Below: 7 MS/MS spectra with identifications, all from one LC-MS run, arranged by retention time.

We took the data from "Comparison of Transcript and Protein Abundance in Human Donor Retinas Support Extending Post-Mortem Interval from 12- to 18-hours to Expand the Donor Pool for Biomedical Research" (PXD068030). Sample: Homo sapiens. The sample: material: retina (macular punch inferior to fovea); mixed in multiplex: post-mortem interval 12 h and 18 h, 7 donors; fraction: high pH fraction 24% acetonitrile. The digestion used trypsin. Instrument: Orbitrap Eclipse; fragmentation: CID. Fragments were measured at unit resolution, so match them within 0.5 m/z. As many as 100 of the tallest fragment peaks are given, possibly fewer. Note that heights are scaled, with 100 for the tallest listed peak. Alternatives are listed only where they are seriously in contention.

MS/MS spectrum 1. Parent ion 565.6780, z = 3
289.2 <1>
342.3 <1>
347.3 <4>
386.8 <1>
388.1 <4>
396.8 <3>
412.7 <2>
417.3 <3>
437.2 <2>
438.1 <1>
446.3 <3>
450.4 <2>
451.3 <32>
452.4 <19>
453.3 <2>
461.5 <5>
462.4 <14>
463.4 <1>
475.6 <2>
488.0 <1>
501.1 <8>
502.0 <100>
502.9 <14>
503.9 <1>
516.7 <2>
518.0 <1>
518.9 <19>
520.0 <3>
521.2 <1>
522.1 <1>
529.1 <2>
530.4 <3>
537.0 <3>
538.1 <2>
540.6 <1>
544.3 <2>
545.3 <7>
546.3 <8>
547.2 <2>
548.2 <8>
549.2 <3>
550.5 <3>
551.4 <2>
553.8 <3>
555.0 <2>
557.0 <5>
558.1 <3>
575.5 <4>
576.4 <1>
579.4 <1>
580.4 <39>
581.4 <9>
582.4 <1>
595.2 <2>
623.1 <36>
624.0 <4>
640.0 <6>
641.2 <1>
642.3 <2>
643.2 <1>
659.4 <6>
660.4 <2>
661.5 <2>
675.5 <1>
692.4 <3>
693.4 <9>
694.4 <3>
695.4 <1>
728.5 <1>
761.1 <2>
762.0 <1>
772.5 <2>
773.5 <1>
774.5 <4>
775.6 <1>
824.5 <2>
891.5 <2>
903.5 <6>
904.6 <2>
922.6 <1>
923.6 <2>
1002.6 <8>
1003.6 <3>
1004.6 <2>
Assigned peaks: 396.8 (y4^2), 451.3 (y1), 461.5 (y5^2), 502.0 (b6^2), 548.2 (b2), 549.2 (b2 M+1), 580.4 (y2), 581.4 (y2 M+1), 623.1 (b8^2), 661.5 (b3), 693.4 (y3), 694.4 (y3 M+1), 774.5 (b4), 775.6 (b4 M+1), 903.5 (b5), 1002.6 (b6), 1003.6 (b6 M+1)
Candidate peptides:
1. [TMTpro]-DQLIEVIEK[TMTpro]	0.99
Monoisotopic mass: 1694.0111 Da
Mass error: +0.6 ppm
Share of listed intensity explained: 55%
Bonds covered: 7 of 8
From protein: AP-3 complex subunit beta-2 (AP3B2, Q13367)

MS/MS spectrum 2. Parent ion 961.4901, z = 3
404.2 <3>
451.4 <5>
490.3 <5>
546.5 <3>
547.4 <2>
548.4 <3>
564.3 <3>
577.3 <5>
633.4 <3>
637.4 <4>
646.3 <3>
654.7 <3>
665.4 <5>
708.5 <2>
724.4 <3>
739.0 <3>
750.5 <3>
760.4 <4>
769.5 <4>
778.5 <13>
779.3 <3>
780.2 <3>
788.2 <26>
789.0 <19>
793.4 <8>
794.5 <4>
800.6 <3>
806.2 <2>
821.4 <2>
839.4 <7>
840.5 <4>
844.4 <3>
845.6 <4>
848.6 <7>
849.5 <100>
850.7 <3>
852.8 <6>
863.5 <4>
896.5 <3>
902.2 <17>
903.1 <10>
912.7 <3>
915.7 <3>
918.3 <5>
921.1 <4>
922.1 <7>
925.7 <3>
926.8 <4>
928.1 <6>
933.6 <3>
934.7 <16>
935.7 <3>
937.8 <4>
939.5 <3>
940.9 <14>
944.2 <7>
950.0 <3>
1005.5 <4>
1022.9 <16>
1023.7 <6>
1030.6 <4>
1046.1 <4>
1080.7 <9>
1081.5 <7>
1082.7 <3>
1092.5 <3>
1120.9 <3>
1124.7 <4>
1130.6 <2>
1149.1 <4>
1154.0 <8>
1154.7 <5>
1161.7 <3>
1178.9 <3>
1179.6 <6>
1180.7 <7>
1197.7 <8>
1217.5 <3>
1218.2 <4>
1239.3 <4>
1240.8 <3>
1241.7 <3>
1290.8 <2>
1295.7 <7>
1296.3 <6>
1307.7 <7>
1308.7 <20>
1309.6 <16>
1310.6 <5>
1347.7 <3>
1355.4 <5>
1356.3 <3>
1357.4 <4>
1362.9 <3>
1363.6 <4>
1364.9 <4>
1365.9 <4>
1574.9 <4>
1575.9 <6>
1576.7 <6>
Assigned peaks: 490.3 (y4), 546.5 (b2), 577.3 (y5), 633.4 (b3), 724.4 (y6), 788.2 (y14^2), 793.4 (b4), 794.5 (b4 M+1), 821.4 (y7-18), 839.4 (y7), 840.5 (y7 M+1), 902.2 (b14^2), 934.7 (y8-18), 935.7 (y8-18 M+1), 939.5 (y17^2), 1005.5 (b6), 1022.9 (b16^2), 1080.7 (y9), 1081.5 (y9 M+1), 1307.7 (y11), 1308.7 (b9), 1309.6 (b9 M+1), 1574.9 (y14), 1575.9 (b12), 1576.7 (b12 M+1)
Candidate peptides:
1. [TMTpro]-QISC[Carbamidomethyl]PDSSEPAVQVQLDFSTLTR	0.99
Monoisotopic mass: 2881.4452 Da
Mass error: +1.1 ppm
Share of listed intensity explained: 32%
Bonds covered: 11 of 22
From protein: Ankyrin-2 (ANK2, Q01484)

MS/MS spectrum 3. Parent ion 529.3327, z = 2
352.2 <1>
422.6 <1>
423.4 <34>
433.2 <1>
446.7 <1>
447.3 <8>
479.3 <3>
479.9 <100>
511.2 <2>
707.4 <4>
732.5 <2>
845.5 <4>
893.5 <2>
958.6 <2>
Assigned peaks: 423.4 (b4 or y5^2), 479.9 (y6^2), 845.5 (y5)
Candidate peptides:
1. [Acetyl]-GLPLPSK[TMTpro]	0.85
2. none of these	0.15
Monoisotopic mass: 1056.6504 Da
Mass error: +0.4 ppm
Share of listed intensity explained: 83%
Bonds covered: 2 of 6
From protein: Isoform 3 of Zinc finger protein 17 (ZNF17, P17021-3)

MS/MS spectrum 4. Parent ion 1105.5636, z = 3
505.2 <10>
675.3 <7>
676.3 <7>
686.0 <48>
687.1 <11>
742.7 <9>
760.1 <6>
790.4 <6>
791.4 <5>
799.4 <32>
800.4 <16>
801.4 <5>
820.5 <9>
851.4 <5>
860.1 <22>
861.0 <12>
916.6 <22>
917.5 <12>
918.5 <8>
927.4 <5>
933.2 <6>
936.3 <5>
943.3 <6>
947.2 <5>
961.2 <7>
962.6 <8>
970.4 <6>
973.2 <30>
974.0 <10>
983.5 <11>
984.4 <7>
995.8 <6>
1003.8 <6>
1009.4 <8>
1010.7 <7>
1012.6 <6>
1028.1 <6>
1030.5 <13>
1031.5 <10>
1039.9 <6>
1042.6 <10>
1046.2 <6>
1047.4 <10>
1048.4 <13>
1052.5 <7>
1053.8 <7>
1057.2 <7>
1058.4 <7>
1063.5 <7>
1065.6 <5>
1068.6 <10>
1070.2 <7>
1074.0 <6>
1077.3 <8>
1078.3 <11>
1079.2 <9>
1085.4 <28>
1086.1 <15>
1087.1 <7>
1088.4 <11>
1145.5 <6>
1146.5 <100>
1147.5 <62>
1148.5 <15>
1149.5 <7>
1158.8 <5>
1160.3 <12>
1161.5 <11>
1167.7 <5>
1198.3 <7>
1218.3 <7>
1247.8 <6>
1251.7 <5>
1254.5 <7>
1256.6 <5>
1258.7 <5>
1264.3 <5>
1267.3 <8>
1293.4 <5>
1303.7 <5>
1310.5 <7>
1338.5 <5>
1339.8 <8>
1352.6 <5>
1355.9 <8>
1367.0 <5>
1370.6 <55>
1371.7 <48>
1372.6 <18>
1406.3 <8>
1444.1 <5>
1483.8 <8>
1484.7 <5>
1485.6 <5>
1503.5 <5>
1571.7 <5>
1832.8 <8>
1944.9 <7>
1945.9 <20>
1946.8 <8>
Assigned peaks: 505.2 (y4), 675.3 (y6), 686.0 (y12^2), 742.7 (y13^2), 790.4 (y7), 799.4 (y14^2), 820.5 (b5), 860.1 (b12^2), 916.6 (b13^2), 973.2 (b14^2), 983.5 (b6), 984.4 (b6 M+1), 1030.5 (y9-17), 1031.5 (y9-17 M+1), 1047.4 (y9), 1078.3 (b16^2), 1085.4 (y19^2), 1146.5 (b7), 1147.5 (b7 M+1), 1160.3 (y10), 1161.5 (y10 M+1), 1256.6 (y11-17), 1352.6 (y12-18), 1370.6 (y12), 1371.7 (y12 M+1), 1483.8 (y13), 1484.7 (y13 M+1), 1944.9 (b14)
Candidate peptides:
1. [TMTpro]-ESGLEYYPPSQYLLPILEQDGIENSR	0.90
Monoisotopic mass: 3313.6679 Da
Mass error: +0.3 ppm
Share of listed intensity explained: 52%
Bonds covered: 11 of 25
From protein: E3 ubiquitin-protein ligase LRSAM1 (LRSAM1, Q6UWE0)

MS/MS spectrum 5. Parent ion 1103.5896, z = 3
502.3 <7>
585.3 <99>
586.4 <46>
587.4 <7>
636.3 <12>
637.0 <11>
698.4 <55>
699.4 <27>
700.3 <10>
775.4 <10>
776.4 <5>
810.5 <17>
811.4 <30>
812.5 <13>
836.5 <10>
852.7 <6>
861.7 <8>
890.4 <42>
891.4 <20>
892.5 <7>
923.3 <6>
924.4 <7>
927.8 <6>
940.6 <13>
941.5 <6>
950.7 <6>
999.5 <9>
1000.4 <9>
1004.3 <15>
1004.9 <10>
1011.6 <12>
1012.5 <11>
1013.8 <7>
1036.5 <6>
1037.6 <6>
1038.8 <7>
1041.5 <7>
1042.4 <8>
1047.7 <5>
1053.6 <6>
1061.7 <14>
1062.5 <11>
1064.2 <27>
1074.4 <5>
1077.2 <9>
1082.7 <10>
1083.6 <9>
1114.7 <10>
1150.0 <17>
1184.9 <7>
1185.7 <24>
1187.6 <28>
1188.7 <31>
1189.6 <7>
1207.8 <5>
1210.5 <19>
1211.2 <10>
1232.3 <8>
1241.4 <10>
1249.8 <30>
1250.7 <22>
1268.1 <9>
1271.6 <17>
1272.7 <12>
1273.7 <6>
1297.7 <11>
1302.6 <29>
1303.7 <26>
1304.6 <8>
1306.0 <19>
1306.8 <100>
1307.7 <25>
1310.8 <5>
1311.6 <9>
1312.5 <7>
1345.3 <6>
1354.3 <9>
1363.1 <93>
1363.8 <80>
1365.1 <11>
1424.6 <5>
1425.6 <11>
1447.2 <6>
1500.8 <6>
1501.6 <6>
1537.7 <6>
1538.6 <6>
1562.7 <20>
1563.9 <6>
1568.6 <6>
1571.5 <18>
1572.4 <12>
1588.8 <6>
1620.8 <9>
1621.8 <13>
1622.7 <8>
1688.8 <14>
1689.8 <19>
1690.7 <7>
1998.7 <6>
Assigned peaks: 585.3 (y5), 586.4 (y5 M+1), 698.4 (y6), 699.4 (y6 M+1), 775.4 (b5), 776.4 (b5 M+1), 811.4 (y7), 812.5 (y7 M+1), 861.7 (y16^2), 890.4 (b6), 891.4 (b6 M+1), 940.6 (y8), 941.5 (y8 M+1), 1004.3 (y19^2), 1011.6 (y9), 1061.7 (y20^2), 1074.4 (b8), 1150.0 (b20^2), 1187.6 (b9), 1210.5 (y23^2), 1249.8 (b22^2), 1268.1 (y24^2), 1302.6 (b10), 1303.7 (b10 M+1), 1306.0 (b23^2), 1363.1 (b24^2), 1500.8 (b12), 1501.6 (b12 M+1), 1620.8 (y15), 1688.8 (b14)
Candidate peptides:
1. [TMTpro]-GLTQADPSLDPTSTPVDNLAAEILPAELR	0.99
Monoisotopic mass: 3307.7472 Da
Mass error: -0.1 ppm
Share of listed intensity explained: 46%
Bonds covered: 13 of 28
From protein: Protein Hook homolog 2 (HOOK2, Q96ED9)

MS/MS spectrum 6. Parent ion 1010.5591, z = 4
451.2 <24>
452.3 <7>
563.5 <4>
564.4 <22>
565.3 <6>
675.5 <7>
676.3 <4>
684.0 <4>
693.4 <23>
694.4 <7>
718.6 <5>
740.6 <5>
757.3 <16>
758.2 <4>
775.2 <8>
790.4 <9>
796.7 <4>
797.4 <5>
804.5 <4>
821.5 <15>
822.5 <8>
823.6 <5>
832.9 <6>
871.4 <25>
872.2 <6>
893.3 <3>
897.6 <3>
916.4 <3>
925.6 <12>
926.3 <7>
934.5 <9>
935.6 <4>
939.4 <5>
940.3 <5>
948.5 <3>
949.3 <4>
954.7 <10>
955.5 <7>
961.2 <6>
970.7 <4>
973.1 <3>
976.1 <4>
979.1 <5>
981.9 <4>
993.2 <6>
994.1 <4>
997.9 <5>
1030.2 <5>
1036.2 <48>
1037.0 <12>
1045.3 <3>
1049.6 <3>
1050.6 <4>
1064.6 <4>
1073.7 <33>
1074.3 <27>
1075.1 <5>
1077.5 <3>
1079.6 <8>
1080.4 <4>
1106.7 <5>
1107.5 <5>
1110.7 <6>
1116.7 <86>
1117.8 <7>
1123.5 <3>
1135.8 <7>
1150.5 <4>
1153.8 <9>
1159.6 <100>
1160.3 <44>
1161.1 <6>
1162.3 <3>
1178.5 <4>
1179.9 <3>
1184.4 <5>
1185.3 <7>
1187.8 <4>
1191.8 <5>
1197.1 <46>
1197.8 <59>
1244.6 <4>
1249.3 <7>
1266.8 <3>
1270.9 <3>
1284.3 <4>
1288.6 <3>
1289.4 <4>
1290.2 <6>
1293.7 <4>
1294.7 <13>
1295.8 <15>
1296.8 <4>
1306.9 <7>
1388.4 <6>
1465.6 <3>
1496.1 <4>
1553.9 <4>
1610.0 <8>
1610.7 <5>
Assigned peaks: 451.2 (y1), 452.3 (y1 M+1), 564.4 (y2), 565.3 (y2 M+1), 693.4 (y3), 694.4 (y3 M+1), 757.3 (b11^3), 790.4 (b12^3), 821.5 (y4), 822.5 (y4 M+1), 871.4 (b14^3), 925.6 (b15^3), 934.5 (y5), 935.6 (y5 M+1), 954.7 (b16^3), 1036.2 (b18^3), 1049.6 (y6), 1073.7 (b19^3), 1116.7 (b20^3), 1159.6 (b21^3), 1197.1 (b22^3)
Candidate peptides:
1. [TMTpro]-EK[TMTpro]EELELLK[TMTpro]EDVQDYSEDLQEIK[TMTpro]	0.99
Monoisotopic mass: 4038.2043 Da
Mass error: +0.7 ppm
Share of listed intensity explained: 50%
Bonds covered: 11 of 22
From protein: Mitochondrial proton/calcium exchanger protein (LETM1, O95202)

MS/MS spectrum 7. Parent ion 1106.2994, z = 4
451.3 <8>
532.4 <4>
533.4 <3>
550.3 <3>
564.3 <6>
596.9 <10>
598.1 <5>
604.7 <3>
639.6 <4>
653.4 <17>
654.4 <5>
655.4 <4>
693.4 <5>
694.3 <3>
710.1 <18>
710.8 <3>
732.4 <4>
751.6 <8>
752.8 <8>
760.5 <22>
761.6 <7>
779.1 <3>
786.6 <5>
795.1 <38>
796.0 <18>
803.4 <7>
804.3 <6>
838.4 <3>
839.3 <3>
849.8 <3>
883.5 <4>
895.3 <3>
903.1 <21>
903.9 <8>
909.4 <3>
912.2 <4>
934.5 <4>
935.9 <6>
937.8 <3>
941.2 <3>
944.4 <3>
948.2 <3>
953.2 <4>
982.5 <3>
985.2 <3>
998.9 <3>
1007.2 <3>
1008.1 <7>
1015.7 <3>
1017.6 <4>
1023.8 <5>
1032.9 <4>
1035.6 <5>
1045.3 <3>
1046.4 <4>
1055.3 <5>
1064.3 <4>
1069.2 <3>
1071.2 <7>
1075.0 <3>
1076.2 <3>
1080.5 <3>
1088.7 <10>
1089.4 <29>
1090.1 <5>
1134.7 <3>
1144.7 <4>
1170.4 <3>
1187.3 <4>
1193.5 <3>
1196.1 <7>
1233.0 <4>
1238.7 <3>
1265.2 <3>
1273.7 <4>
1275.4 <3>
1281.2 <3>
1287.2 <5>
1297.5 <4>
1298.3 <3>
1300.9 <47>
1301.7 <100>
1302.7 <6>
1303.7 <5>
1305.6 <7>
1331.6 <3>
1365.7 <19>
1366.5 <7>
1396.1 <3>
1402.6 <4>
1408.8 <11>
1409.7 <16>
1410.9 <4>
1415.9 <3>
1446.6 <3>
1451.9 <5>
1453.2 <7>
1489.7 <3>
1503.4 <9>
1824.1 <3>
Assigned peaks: 451.3 (y1), 564.3 (y2), 596.9 (b8^2), 653.4 (b9^2), 693.4 (y3), 694.3 (y3 M+1), 710.1 (b10^2), 732.4 (b4), 760.5 (b11^2), 803.4 (b5), 909.4 (y5), 934.5 (b6), 1089.4 (y16^2), 1300.9 (y20^2), 1305.6 (b9), 1408.8 (y22^2), 1446.6 (y9)
Candidate peptides:
1. [TMTpro]-QGLEAMEEILTSSEPLDPAEVGDLFYDC[Carbamidomethyl]VDTEIK[TMTpro]	0.90
Monoisotopic mass: 4421.1679 Da
Mass error: +0.1 ppm
Share of listed intensity explained: 28%
Bonds covered: 15 of 33
From protein: Secernin-1 (SCRN1, Q12765)